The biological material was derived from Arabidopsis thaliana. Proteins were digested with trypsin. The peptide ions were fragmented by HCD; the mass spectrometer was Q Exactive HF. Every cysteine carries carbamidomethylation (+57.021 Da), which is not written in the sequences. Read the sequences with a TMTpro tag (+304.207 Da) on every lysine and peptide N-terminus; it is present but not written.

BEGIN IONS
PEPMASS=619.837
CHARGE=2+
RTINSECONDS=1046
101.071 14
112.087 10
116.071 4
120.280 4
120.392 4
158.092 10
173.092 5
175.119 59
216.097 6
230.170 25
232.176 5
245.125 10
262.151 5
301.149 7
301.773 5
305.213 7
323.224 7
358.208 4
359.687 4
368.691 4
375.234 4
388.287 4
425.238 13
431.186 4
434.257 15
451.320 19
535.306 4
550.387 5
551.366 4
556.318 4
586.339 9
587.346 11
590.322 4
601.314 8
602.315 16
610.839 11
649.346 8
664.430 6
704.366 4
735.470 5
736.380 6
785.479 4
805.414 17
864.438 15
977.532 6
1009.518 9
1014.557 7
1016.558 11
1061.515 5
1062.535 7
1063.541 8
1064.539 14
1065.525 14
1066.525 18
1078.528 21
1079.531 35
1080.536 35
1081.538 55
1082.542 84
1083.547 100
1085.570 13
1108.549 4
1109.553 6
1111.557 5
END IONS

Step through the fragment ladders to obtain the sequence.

Converting the precursor at m/z 619.837 (2+) to neutral mass gives 1237.659 Da.

y series | from C-terminus | start H2O + H+ (19.018):
y1 175.119: +156.101 = R
y2 262.151: +87.032 = S
y3 375.234: +113.083 = L/I
y5 590.322: +215.088 = a gap, perhaps N + T, or Q + S
y6 704.366: +114.044 = N
y7 805.414: +101.048 = T
Gap from the last y ion to MH+: 433.25 = E with the terminal +304.21

b ions in order from the N-terminus, measured from a proton (1.007):
b1 434.257: +433.250 = E with the terminal +304.21
b2 535.306: +101.049 = T
b3 649.346: +114.040 = N
b4 736.380: +87.034 = S
b5 864.438: +128.058 = Q
b6 977.532: +113.094 = L/I
The gap from the last b ion to the whole peptide (MH+, less water) is 243.12, which corresponds to a gap, perhaps R + S

matched_peptide = ETNSQLSR; calculated_mass = 1237.659 Da. The masses do not tell L from I, so that choice is not read from the ladders.

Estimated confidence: 99%
Identified fragments:
175.119: y1
805.414: y7
864.438: b5
434.257: b1
101.071: Imm-Q
1064.539: b7
610.839: precursor-H2O++
245.125: y2-NH3
112.087: Imm-R-NH3
158.092: y1-NH3
649.346: b3
305.213: tag ion
736.380: b4
977.532: b6
262.151: y2
375.234: y3
358.208: y3-NH3
590.322: y5
431.186: internal-TNSQ
535.306: b2
704.366: y6